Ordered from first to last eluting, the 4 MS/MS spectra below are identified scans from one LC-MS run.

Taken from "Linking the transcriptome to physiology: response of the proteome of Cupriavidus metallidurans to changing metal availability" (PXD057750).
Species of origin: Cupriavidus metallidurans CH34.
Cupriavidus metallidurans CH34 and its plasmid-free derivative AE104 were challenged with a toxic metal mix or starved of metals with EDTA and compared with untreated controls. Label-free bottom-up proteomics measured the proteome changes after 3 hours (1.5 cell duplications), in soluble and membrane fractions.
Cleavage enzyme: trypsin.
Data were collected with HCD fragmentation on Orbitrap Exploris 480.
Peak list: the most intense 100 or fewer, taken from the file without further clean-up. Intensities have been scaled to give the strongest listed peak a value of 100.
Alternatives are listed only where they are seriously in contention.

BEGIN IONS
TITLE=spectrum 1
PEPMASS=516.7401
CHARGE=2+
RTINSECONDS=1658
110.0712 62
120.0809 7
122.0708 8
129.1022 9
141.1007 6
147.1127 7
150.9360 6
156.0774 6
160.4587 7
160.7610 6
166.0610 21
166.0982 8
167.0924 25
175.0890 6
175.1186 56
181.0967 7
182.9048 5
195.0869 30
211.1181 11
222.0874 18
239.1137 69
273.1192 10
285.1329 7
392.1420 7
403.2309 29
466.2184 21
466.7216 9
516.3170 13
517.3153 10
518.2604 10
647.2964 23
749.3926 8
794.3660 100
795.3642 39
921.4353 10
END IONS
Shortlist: {"THFEDIDR": "95%"}
Calculated mass: 1031.4672 Da | Protein's organism: Cupriavidus metallidurans | Observed mass: 1031.466 Da
Identified fragments:
* 110.07 = imm(H)
* 120.08 = imm(F)
* 175.12 = y1
* 211.12 = a2
* 239.11 = b2
* 273.12 = y2-NH3
* 285.13 = internal HF
* 392.14 = internal FED
* 403.23 = y3
* 466.22 = y7 2+
* 466.72 = y7 2+ 13C
* 647.30 = y5
* 794.37 = y6
* 795.36 = y6 13C

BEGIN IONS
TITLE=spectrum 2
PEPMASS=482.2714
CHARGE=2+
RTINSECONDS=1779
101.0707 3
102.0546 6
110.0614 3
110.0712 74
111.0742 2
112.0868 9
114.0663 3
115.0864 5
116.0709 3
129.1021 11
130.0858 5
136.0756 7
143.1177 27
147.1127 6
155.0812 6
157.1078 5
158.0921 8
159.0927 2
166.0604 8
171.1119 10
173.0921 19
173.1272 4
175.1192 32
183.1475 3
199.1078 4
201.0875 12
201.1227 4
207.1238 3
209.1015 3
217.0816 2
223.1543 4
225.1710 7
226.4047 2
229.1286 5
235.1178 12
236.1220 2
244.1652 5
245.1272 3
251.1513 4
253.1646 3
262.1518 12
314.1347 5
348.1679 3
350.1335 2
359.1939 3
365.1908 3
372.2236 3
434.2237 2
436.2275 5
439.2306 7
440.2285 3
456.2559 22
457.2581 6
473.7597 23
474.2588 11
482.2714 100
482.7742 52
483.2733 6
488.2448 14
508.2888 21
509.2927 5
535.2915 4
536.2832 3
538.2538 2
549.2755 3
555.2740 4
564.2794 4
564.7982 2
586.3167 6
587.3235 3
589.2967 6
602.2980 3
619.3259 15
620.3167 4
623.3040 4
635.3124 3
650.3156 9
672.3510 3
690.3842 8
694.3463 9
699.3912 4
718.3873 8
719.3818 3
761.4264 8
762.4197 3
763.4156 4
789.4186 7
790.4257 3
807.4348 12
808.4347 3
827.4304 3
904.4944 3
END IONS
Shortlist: {"RLADYVAR": "99%"}
Calculated mass: 962.5298 Da | Protein's organism: Cupriavidus metallidurans | Observed mass: 962.528 Da
Identified fragments:
* 112.09 = imm(R-NH3)
* 136.08 = imm(Y)
* 157.11 = y1-H2O
* 158.09 = y1-NH3
* 175.12 = y1
* 229.13 = y2-NH3
* 253.16 = b2-NH3
* 350.13 = internal ADY
* 439.23 = b4-NH3
* 456.26 = b4
* 457.26 = b4 13C
* 473.76 = p-NH3 2+
* 474.26 = p-NH3 2+ 13C
* 482.27 = p 2+
* 482.77 = p 2+ 13C
* 483.27 = p 2+ 13C2
* 508.29 = y4
* 509.29 = y4 13C
* 602.30 = b5-NH3
* 619.33 = b5
* 623.30 = y5
* 694.35 = y6
* 718.39 = b6
* 761.43 = a7
* 789.42 = b7
* 790.43 = b7 13C
* 807.43 = y7
* 808.43 = y7 13C

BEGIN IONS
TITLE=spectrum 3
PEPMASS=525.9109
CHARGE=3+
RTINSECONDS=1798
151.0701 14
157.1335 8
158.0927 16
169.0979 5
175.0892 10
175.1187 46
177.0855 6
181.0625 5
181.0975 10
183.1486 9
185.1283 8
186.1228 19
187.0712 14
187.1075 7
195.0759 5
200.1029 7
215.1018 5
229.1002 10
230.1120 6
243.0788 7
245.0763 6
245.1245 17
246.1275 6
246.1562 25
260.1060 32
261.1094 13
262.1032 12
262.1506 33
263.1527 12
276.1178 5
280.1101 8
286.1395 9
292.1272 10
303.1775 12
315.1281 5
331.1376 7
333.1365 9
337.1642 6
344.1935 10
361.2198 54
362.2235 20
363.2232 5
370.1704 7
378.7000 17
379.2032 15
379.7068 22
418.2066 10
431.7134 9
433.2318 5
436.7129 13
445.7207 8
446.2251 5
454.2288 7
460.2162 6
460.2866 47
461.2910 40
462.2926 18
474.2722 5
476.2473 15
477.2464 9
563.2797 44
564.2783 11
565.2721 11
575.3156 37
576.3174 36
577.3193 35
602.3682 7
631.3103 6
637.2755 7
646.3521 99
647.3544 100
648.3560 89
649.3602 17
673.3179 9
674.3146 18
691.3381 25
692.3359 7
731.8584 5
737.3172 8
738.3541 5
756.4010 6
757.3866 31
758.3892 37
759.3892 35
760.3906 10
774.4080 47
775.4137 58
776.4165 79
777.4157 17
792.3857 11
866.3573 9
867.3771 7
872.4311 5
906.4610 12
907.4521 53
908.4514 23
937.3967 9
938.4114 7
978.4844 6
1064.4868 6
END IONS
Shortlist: {"GKYQC[Carbamidomethyl]FTQSDVSR": "99%"}
Calculated mass: 1574.7147 Da | Protein's organism: Cupriavidus metallidurans | Observed mass: 1574.711 Da
Identified fragments:
* 158.09 = y1-NH3
* 169.10 = b2-NH3
* 175.12 = y1
* 186.12 = b2
* 230.11 = y4-NH3 2+
* 245.12 = y2-NH3
* 246.13 = y2-NH3 13C
* 262.15 = y2
* 263.15 = y2 13C
* 337.16 = y6-H2O 2+
* 344.19 = y3-NH3
* 361.22 = y3
* 362.22 = y3 13C
* 363.22 = y3 13C2
* 460.22 = b4-NH3
* 476.25 = y4
* 477.25 = y4 13C
* 563.28 = y5
* 564.28 = y5 13C
* 637.28 = b5
* 674.31 = y6-NH3
* 691.34 = y6
* 692.34 = y6 13C
* 792.39 = y7
* 867.38 = b7-H2O

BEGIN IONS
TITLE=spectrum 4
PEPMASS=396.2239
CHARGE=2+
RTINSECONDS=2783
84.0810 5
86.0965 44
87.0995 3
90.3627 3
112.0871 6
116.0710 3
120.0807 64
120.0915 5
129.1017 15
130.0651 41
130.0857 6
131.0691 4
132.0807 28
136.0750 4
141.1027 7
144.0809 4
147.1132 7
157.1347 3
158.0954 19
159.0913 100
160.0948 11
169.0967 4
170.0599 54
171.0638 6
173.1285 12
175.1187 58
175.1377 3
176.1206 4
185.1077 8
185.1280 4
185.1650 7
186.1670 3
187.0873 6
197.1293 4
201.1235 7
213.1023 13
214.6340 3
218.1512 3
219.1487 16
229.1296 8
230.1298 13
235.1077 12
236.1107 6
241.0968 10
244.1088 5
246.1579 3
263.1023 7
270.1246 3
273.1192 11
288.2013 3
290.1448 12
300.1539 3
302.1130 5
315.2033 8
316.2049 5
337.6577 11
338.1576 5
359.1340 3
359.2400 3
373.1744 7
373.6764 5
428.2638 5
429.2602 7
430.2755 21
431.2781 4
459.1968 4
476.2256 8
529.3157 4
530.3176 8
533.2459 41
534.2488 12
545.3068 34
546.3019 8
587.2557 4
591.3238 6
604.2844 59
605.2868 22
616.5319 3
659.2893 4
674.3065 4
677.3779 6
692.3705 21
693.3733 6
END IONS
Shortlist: {"VFDALAR": "90%"}
Calculated mass: 790.4337 Da | Protein's organism: Cupriavidus metallidurans | Observed mass: 790.433 Da
Identified fragments:
* 86.10 = imm(L/I)
* 87.10 = imm(L/I) 13C
* 112.09 = imm(R-NH3)
* 120.08 = imm(F)
* 158.10 = y1-NH3
* 175.12 = y1
* 176.12 = y1 13C
* 219.15 = a2
* 229.13 = b2-H2O
* 246.16 = y2
* 300.15 = internal DAL
* 359.24 = y3
* 430.28 = y4
* 431.28 = y4 13C
* 545.31 = y5
* 546.30 = b5
* 692.37 = y6
* 693.37 = y6 13C